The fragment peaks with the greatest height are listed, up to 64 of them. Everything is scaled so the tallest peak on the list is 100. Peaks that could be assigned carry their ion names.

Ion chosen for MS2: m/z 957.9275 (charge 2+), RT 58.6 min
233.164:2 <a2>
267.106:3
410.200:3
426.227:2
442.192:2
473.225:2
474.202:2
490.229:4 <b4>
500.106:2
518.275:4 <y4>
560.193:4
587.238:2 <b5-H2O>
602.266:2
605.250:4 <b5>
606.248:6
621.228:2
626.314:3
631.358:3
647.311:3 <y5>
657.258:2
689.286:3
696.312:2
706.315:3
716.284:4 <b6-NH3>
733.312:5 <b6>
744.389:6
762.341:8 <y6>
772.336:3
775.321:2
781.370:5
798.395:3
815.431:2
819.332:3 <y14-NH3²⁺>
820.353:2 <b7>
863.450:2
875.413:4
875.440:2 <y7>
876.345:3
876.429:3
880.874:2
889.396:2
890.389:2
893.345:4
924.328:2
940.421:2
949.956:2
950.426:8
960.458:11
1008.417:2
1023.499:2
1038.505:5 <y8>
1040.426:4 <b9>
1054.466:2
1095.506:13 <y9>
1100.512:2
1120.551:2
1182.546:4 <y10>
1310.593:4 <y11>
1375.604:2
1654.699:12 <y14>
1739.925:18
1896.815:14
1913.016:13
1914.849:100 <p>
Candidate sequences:
  FIDNDQSGYLDEEELK | near certain
PTMs: none; Calculated mass: 1913.8531 Da; Share of listed intensity explained: 53%; Bonds covered: 10 of 15; Protein match: Parvalbumin (OCM, A0AAA9S2U4); Protein positions: 50-65; Taxon: Bos taurus; Order not fixed by the main ion series: F1-I2, D3-N4, E13-K16

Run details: The sample derives from Bos taurus. Conditions of this sample: strain: Holstein (donor dams); material: pooled embryos; setting: developed in vivo; time: blastocyst. Protein cleavage by trypsin. Instrument of acquisition: timsTOF Pro.